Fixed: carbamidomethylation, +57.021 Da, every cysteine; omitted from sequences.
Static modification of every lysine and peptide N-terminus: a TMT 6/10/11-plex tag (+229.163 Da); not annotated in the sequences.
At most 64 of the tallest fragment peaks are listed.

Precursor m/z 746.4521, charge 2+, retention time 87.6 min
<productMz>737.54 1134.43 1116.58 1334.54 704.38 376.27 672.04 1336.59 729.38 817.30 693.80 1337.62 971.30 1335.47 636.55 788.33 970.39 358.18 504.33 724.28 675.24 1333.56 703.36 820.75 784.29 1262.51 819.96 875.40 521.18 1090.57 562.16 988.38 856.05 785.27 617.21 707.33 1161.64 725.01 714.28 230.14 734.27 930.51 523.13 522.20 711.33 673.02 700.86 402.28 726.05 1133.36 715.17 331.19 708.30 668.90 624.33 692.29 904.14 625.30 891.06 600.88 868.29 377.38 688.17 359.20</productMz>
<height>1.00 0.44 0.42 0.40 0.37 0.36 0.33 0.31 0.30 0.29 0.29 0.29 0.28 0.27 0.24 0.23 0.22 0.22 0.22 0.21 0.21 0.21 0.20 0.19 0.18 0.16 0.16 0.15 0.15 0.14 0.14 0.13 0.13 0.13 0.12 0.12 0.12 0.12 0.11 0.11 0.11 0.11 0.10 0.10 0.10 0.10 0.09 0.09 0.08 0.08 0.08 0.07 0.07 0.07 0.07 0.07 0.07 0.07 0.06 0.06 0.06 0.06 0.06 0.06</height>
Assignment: TACILSLQK
Conf.: 0.99
Calculated mass: 1490.8896 Da | Error: +0.0 ppm | Share of listed intensity explained: 40% | Protein: Golgb1 protein (Golgb1, B2RWW2) | Location: 386-394 | Measured neutral mass: 1490.890 Da | Order taken from the database: none
Annotated peaks:
| m/z | ion |
|---|---|
| 331.19 | b1 |
| 358.18 | y1-H2O |
| 376.27 | y1 |
| 377.38 | y1 isotope |
| 402.28 | b2 |
| 504.33 | y2 |
| 562.16 | b3 |
| 617.21 | y3 |
| 675.24 | b4 |
| 704.38 | y4 |
| 737.54 | precursor-H2O++ |
| 788.33 | b5 |
| 817.30 | y5 |
| 875.40 | b6 |
| 930.51 | y6 |
| 970.39 | b7-H2O |
| 988.38 | b7 |
| 1090.57 | y7 |
| 1116.58 | b8 |
| 1161.64 | y8 |

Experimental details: Sample source (organism): Mus musculus. Proteins were proteolysed with trypsin. The peptide ions were fragmented by CID. MS2 resolution: low (0.5 m/z tolerance).